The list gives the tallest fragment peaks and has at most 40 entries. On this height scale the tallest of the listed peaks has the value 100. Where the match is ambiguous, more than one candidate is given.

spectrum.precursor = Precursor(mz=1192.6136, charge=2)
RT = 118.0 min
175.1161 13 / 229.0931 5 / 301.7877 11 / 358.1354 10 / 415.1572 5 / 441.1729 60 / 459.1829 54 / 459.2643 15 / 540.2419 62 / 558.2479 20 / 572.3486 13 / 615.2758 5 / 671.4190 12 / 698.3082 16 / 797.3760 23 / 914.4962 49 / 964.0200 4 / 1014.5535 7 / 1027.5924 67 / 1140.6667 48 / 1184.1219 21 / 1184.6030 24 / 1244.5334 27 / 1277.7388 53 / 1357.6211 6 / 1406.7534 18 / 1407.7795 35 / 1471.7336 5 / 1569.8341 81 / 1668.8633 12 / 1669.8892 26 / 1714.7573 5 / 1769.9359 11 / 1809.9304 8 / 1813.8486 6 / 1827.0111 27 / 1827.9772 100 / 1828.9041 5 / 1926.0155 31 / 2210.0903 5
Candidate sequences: {"[+42.0106]-SNNTVGTVYEHIINEVINAVR": "99%"}
Calculated mass: 2383.2132 Da; Precursor error: -0.2 ppm; Backbone bonds with an ion: 15 of 20; Protein's organism: Sordaria macrospora; Neutral mass: 2383.213 Da; Stretches of unproven order: S1-N3, N14-E15, N18-V20
Ion assignments:
- 175.12: y1
- 229.09: internal-NN
- 358.14: b3
- 441.17: b4-H2O
- 459.18: b4
- 459.26: y4
- 540.24: b5-H2O
- 558.25: b5
- 572.35: y5
- 615.28: b6
- 671.42: y6
- 698.31: b7-H2O
- 797.38: b8-H2O
- 914.50: y8
- 1027.59: y9
- 1140.67: y10
- 1184.12: prec-NH3(2+)
- 1244.53: b11
- 1277.74: y11
- 1357.62: b12
- 1406.75: y12
- 1569.83: y13
- 1668.86: y14
- 1769.94: y15
- 1809.93: y16-NH3
- 1827.01: y16
- 1926.02: y17
- 2210.09: b20

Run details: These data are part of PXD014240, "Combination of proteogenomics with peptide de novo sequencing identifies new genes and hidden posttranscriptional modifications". The origin of the sample is Sordaria macrospora. The sample: strain: R19027 (wild type); genotype: wild type; genome: PRJNA391581; material: mycelium; time: 7 days; medium: BMM liquid medium; method: trypsin digestion, pH 8. Proteins were subjected to digestion with trypsin.